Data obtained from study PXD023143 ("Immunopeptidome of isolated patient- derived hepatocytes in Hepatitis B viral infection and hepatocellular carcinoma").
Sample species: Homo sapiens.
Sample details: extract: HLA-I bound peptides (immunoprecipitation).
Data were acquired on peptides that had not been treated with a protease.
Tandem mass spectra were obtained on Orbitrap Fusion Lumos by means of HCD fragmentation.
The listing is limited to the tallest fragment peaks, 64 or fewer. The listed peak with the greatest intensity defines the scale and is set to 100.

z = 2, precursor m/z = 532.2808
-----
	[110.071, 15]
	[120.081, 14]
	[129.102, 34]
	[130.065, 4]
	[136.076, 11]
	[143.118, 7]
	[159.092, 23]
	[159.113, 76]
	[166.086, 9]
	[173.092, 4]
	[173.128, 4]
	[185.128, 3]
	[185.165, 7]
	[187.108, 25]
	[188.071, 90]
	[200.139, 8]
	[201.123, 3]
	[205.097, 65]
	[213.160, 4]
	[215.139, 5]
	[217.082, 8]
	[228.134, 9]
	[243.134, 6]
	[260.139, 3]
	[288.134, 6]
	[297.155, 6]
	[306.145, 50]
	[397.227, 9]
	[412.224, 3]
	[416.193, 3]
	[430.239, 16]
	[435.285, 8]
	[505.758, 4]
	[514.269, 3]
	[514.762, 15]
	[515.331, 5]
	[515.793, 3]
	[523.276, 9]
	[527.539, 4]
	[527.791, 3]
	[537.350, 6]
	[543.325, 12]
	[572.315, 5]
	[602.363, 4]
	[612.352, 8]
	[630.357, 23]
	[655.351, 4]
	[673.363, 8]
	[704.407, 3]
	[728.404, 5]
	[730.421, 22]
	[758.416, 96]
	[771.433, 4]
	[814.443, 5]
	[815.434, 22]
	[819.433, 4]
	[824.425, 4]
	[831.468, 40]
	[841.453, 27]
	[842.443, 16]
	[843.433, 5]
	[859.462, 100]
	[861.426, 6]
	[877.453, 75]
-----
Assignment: SVSRLSQTW
Confidence: 99%
Elemental formula: C46H74N14O15
Calculated monoisotopic mass: 1062.5458 Da
Precursor error: +1.2 ppm
Matched intensity: 65%
Taxon: Homo sapiens
Measured neutral mass: 1062.547 Da
Labelled peaks:
159.092,imm. W
159.113,a2
173.128,internal-LS-CO
187.108,b2
201.123,internal-LS
205.097,y1
288.134,y2-H2O
306.145,y2
416.193,y3-H2O
430.239,b4
515.331,a5
523.276,precursor-H2O^2+
543.325,b5
602.363,a6
612.352,b6-H2O
630.357,b6
730.421,a7
758.416,b7
831.468,a8
841.453,b8-H2O
842.443,b8-NH3
859.462,b8
877.453,y7